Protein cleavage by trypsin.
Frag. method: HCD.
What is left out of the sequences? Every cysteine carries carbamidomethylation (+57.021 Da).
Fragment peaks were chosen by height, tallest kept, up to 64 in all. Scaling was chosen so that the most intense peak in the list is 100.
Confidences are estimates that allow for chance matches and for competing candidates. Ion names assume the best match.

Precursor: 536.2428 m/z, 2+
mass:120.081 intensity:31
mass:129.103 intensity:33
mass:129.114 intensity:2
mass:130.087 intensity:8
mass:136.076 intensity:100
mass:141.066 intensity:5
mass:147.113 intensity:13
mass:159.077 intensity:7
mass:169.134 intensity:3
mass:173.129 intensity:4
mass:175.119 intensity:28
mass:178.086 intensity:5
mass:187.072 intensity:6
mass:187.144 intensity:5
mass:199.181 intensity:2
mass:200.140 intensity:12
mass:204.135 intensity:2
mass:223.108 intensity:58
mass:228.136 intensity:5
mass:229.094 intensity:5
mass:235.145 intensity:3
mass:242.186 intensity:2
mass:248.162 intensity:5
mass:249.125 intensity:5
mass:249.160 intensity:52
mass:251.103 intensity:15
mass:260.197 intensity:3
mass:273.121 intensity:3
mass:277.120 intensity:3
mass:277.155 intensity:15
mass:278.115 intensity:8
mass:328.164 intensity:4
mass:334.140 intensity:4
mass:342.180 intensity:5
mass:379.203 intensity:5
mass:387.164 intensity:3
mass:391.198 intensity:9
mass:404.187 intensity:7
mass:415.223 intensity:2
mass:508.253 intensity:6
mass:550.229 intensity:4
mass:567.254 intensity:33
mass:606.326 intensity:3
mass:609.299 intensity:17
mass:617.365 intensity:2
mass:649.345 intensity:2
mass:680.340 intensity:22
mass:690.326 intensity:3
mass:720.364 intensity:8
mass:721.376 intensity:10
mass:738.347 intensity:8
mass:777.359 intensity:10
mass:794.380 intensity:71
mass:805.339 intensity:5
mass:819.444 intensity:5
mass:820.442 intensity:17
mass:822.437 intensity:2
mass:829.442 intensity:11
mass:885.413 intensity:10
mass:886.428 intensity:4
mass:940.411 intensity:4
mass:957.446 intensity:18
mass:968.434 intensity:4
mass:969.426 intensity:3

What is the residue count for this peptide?
Its length is 9 residues.

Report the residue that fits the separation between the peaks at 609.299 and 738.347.
A residue mass of 129.043, that of glutamate (E), matches the observed gap of 129.048.

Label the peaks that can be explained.
y1 at 175.119, y4 at 508.253, y5 at 609.299, y6 at 738.347, y7 at 885.413, b2 at 187.072, b3 at 334.140, a2 at 159.077, imm(F) at 120.081, imm(R) at 129.114

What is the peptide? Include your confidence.
GEFETGFER 99%

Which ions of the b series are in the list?
b2 and b3.